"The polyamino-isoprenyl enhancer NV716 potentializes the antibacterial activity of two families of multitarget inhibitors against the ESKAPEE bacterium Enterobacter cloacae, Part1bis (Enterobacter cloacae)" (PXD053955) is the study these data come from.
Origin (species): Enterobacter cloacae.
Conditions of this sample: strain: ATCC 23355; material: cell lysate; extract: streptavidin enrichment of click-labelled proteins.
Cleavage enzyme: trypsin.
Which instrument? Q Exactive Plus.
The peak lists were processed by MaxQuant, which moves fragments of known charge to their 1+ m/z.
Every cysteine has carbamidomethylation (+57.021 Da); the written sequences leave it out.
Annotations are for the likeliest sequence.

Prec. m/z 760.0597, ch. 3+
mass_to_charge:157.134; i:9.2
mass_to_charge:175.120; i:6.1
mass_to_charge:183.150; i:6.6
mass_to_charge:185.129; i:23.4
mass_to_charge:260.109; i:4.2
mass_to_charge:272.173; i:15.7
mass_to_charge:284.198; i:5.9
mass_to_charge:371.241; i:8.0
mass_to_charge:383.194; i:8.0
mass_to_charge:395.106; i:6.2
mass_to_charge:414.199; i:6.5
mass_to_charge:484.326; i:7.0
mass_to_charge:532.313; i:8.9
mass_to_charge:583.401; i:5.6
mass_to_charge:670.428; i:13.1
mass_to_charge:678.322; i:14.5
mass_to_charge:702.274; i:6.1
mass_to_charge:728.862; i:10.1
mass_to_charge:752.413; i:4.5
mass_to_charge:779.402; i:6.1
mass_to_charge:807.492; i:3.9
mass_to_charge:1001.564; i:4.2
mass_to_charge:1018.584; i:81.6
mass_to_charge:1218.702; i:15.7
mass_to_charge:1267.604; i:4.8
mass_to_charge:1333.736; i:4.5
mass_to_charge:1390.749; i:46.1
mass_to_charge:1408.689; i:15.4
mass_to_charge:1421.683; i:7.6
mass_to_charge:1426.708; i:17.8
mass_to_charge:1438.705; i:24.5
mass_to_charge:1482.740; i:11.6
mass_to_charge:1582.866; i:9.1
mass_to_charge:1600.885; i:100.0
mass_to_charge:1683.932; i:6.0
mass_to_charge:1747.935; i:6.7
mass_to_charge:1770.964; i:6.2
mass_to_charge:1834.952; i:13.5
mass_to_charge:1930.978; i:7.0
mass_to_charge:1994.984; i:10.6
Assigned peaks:
175.12 y1 +R
272.17 y2 +P
371.24 y3 +V
484.33 y4 +I
583.40 y5 +V
670.43 y6 +S
807.49 y7 +H
1018.58 y9 +PN
1218.70 y11 +SL
1333.74 y12 +D
1390.75 y13 +G
1600.89 y15 +PI
1747.94 y16 +M(ox)
1834.95 y17 +S
1994.98 y18 +C
185.13 b2 +LA
284.20 b3 +V
1001.56 y9-NH3
1582.87 y15-H2O
1683.93 y16-CH4SO
1770.96 y17-CH4SO
1930.98 y18-CH4SO
157.13 a2
260.11 VC internal
383.19 PIGD internal
395.11 CSM(ox) internal
Proposed sequence: LAVCSM(ox)PIGDSLPNHSVIVPR
Confidence: 99%
Modified residues: oxidation on M6
Molecular formula: C98H164N28O30S2
Matched intensity: 75%
Backbone bonds with an ion: 16 of 20
Order not fixed by the main ion series: L1-A2, P7-I8, S11-L12, P13-N14